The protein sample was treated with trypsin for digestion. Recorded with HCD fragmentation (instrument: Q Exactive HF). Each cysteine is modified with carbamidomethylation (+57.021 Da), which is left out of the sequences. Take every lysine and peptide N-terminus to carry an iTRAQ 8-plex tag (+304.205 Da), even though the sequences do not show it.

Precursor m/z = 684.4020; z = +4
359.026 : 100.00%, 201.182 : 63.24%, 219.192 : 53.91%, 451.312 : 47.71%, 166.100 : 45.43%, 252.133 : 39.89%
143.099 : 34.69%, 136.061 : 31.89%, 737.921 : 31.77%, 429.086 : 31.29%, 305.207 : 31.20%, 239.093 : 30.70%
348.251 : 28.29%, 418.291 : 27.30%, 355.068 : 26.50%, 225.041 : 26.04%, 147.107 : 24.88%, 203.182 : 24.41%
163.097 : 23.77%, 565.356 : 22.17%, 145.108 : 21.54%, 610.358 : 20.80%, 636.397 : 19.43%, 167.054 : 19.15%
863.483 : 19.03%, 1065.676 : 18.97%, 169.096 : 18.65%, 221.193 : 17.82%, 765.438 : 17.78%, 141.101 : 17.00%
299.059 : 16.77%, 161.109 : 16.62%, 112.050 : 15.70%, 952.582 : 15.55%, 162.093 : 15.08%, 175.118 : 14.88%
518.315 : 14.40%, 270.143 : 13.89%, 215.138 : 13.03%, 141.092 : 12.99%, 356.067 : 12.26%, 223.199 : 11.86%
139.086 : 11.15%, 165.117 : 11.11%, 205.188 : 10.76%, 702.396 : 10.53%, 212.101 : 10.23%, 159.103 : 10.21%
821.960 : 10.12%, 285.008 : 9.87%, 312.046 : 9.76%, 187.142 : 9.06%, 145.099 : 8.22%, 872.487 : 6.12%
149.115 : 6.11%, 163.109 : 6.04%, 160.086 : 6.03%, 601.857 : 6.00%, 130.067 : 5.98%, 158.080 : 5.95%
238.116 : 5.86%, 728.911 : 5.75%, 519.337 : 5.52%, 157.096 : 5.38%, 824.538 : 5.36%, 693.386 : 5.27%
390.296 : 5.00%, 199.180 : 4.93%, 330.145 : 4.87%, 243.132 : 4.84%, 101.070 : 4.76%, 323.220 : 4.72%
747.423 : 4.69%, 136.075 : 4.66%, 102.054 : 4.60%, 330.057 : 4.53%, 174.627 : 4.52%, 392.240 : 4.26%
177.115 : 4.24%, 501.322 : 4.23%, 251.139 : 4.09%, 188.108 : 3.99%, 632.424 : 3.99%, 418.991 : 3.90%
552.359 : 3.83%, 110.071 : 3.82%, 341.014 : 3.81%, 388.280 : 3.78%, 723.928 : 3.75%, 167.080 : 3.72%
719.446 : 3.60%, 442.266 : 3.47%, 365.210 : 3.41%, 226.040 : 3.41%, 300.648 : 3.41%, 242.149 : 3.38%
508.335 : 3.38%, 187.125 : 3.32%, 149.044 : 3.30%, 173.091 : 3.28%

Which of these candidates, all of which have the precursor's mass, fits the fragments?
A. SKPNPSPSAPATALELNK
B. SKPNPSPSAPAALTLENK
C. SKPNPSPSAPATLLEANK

Answer: C
b and y ions with a match: 10 for A, 9 for B and 12 for C.

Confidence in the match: 0.99
Interpreted peaks: imm(E) 102.054; intact tag 305.207; b1 392.240; y1 451.312; b4(2+) 518.315; y2 565.356; b6-NH3(2+) 601.857; b6(2+) 610.358; y3 636.397; b8-H2O(2+) 693.386; b8(2+) 702.396; b9-H2O(2+) 728.911; b9(2+) 737.921; y4-H2O 747.423; y4 765.438; b11(2+) 821.960; b2 824.538; b12-H2O(2+) 863.483; b12(2+) 872.487